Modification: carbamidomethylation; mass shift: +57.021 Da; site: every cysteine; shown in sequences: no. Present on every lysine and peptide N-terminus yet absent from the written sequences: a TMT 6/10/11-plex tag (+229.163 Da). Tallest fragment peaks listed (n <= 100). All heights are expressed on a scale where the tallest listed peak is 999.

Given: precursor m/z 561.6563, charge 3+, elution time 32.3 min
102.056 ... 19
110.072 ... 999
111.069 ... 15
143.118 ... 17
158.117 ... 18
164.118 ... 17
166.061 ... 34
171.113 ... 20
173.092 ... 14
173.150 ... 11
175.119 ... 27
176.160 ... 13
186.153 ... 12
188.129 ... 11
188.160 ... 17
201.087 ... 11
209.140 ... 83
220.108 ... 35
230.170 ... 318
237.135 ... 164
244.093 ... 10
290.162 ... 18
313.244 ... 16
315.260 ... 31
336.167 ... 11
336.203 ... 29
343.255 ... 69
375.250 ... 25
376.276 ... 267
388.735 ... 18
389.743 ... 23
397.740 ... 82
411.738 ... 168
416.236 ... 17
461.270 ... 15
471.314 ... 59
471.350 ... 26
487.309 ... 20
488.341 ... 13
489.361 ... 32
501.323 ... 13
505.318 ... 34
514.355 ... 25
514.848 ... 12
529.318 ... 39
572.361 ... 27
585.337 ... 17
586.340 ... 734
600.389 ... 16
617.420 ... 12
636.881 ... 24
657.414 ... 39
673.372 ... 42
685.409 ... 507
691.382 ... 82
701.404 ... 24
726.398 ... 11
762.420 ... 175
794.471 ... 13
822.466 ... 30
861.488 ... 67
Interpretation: LQDVHVAEGEK
Certainty: secure
Modifications: only the fixed ones
Molecular formula: C68[13C]8H125N17[15N]2O23
Precursor mass error: +3.9 ppm
Bond coverage: 9 of 10
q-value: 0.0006
Protein match: Myosin light chain kinase, smooth muscle (Mylk, Q6PDN3)
Residues: 1126-1136
Protein's organism: Mus musculus
Precursor neutral mass: 1681.947 Da
Stretches of unproven order: E8-G9
Labelled peaks: 102.056 imm. E, 110.072 imm. H, 143.118 VA-CO internal, 171.113 VA internal, 173.092 AE-CO internal, 201.087 AE internal, 209.140 VH-CO internal, 230.170 whole tag, 237.135 VH internal, 244.093 QD internal, 315.260 a1+, 336.203 VHV internal, 343.255 b1+, 376.276 y1+, 411.738 b5++, 461.270 b6++, 471.314 b2+, 487.309 y2-H2O+, 505.318 y2+, 586.340 b3+, 657.414 a4+, 673.372 y4-H2O+, 685.409 b4+, 691.382 y4+, 762.420 y5+, 794.471 a5+, 822.466 b5+, 861.488 y6+

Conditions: Source species: Mus musculus. The sample: strain: C57BL/6 background; material: tibialis anterior muscle; health: mixed: healthy and Duchenne muscular dystrophy models; time: 16 weeks of age; multiplexed genotypes: wild type, mdx, mdx52 (3 mice each); fraction: IEF fraction 60. Proteins were proteolysed with trypsin. The instrument was Q Exactive, and the fragmentation method was HCD.